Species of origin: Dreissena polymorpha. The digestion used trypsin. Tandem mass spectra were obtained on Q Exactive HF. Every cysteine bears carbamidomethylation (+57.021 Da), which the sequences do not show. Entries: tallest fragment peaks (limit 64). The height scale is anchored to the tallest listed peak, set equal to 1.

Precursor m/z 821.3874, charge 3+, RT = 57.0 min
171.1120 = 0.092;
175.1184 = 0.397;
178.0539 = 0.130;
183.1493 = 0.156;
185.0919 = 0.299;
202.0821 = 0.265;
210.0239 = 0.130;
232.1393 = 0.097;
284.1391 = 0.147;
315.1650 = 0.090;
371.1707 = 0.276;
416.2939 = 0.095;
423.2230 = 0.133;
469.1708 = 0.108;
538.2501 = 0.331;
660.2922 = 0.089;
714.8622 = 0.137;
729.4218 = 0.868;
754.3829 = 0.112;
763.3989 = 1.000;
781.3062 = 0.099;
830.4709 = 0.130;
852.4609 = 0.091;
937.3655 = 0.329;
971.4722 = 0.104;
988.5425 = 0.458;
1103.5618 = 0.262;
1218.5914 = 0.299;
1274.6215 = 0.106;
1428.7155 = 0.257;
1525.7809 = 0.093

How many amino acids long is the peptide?
The peptide is 22 residues long.

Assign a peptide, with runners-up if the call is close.
SPWSNSYDPPLDDGTTPSEKLR
P(correct): 99%

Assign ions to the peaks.
y1 175.1184
y3 416.2939
y6 729.4218
y7 830.4709
y9 988.5425
y10 1103.5618
y11 1218.5914
y13 1428.7155
y13++ 714.8622
y14 1525.7809
y14++ 763.3989
b2 185.0919
b3 371.1707
b8 937.3655
y14-H2O++ 754.3829
internal SN 202.0821
internal PW 284.1391
internal DPPL 423.2230
internal PPLDD 538.2501

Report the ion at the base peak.
That's y14++ at m/z 763.3989, in other words the last 14 residues (PPLDDGTTPSEKLR), charge 2+.

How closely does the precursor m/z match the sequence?
That is an error of +0.3 ppm, since the calculated m/z is 821.3872.

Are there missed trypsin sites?
1, after K20.